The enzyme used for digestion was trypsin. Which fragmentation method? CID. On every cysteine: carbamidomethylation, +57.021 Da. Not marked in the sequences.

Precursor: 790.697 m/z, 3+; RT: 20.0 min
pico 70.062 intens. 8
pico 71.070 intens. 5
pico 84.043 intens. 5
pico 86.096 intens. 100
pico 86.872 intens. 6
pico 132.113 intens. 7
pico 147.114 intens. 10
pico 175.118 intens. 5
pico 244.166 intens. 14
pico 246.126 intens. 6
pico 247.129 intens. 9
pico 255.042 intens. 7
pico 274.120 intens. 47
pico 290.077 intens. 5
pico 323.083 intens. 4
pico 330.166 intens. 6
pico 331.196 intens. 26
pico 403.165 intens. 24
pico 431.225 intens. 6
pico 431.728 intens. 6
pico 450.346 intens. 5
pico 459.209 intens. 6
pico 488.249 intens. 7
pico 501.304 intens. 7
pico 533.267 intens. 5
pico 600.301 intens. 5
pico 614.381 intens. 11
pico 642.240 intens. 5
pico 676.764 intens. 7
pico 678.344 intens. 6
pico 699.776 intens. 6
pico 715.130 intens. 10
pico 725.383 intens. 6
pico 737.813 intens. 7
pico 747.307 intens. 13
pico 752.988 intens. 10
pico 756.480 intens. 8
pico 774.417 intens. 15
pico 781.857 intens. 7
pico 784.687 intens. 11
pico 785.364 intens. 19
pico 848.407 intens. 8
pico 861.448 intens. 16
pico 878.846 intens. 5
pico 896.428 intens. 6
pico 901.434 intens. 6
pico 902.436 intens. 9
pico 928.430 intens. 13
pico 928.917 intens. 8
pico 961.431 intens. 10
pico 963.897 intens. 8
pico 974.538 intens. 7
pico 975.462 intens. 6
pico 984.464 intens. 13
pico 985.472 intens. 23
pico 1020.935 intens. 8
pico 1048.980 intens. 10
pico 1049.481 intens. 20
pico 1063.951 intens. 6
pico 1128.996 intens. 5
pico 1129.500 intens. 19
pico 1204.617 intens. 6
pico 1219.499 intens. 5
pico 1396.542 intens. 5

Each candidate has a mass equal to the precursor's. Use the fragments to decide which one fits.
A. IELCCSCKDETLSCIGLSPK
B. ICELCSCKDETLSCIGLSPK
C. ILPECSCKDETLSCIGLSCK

Chosen: B (ICELCSCKDETLSCIGLSPK).

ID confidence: 0.99
Peak annotations: 147.114 [y1+] | 244.166 [y2+] | 331.196 [y3+] | 501.304 [y5+] | 614.381 [y6+] | 774.417 [y7+] | 861.448 [y8+] | 431.225 [y8++] | 974.538 [y9+] | 1204.617 [y11+] | 984.464 [y17++] | 1048.980 [y18++] | 1128.996 [y19++] | 274.120 [b2+] | 403.165 [b3+] | 1396.542 [b11+] | 878.846 [b14++] | 963.897 [b16++] | 1063.951 [b18++] | 975.462 [y17-H2O++] | 246.126 [a2+] | 784.687 [parent-H2O+++] | 290.077 [internal-CE] | 459.209 [internal-DETL] | 70.062 [Imm-P] | 84.043 [Imm-E-H2O] | 86.096 [Imm-L/I] | 431.728 [y8++ 13C] | 1049.481 [y18++ 13C]